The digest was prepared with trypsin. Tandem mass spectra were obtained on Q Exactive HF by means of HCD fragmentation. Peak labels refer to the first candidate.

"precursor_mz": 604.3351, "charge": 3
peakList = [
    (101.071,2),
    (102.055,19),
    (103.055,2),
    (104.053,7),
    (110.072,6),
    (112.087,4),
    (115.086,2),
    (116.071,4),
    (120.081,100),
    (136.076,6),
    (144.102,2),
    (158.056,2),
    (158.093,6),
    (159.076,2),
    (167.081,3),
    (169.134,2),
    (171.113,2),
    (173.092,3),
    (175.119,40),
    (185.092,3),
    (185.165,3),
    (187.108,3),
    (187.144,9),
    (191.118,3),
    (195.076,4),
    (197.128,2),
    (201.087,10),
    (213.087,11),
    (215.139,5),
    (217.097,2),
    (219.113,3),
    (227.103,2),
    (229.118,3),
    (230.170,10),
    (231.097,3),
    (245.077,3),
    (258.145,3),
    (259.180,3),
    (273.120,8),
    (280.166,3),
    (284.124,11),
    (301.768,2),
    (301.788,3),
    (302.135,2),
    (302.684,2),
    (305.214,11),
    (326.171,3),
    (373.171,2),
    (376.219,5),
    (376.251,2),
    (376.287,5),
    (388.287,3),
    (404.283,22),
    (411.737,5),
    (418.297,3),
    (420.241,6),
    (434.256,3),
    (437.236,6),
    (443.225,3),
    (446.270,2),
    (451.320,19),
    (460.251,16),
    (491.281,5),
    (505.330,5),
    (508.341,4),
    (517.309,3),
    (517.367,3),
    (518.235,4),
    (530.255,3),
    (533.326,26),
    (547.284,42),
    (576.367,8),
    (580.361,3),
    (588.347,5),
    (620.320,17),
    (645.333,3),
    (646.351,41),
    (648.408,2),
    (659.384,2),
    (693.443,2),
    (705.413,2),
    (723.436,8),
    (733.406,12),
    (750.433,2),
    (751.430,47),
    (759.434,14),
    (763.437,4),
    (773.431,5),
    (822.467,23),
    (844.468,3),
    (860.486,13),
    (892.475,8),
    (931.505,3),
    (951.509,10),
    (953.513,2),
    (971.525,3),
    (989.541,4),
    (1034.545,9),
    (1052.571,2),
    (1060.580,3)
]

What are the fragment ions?
y1+: 175.119
y4+: 460.251
y5+: 547.284
y6+: 646.351
y7+: 759.434
y8+: 860.486
b1+: 404.283
b2+: 533.326
b4+: 751.430
b5+: 822.467
b6+: 951.509
y1-NH3+: 158.093
y2-NH3+: 273.120
y4-NH3+: 443.225
y5-NH3+: 530.255
y9-H2O+: 971.525
b7-H2O+: 1034.545
a1+: 376.287
a2+: 505.330
a3+: 576.367
a4+: 723.436
internal GL: 171.113
internal EA-CO: 173.092
internal VS: 187.108
internal TL-CO: 187.144
internal AF-CO: 191.118
internal TL-H2O: 197.128
internal EA: 201.087
internal ET-H2O: 213.087
internal TL: 215.139
internal AF: 219.113
internal LD: 229.118
internal ET: 231.097
internal SGL: 258.145
internal AET-H2O: 284.124
internal AET: 302.135
internal SGLD: 373.171
imm. E: 102.055
imm. R-NH3: 112.087
imm. F: 120.081
whole tag: 305.214

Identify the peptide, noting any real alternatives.
(+304.21)-VEAFAETLVSGLDR
Estimated probability: 0.99

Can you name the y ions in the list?
y1, y4, y5, y6, y7 and y8.

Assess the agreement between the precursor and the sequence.
theoretical_mz=604.3338; error=+2.1 ppm.